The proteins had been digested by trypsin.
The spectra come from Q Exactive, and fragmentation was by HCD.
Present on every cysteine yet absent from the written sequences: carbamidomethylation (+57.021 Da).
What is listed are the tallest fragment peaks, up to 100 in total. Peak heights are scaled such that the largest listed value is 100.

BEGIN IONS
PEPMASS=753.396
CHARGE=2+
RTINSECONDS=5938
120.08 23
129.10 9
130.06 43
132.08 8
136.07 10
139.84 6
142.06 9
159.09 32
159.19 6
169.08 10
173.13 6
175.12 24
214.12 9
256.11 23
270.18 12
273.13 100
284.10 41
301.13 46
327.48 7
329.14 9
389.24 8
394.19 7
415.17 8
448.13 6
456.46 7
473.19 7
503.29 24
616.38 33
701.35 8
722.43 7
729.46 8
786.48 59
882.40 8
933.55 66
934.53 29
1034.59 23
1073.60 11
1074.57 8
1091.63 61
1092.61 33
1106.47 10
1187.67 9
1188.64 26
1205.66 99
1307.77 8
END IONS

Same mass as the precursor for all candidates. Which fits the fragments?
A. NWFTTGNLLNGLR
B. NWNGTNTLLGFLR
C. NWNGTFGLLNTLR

The answer is C. Series b and y, matched ions: 3 for A, 7 for B and 12 for C.

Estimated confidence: 99%
Matched peaks: imm. F (120.08) | imm. W (159.09) | y1 (175.12) | a2 (273.13) | b2-NH3 (284.10) | b2 (301.13) | y3 (389.24) | b3 (415.17) | y4 (503.29) | y5 (616.38) | y6 (729.46) | y7 (786.48) | y8 (933.55) | y9 (1034.59) | y10-H2O (1073.60) | y10 (1091.63) | y11-H2O (1187.67) | y11-NH3 (1188.64) | y11 (1205.66)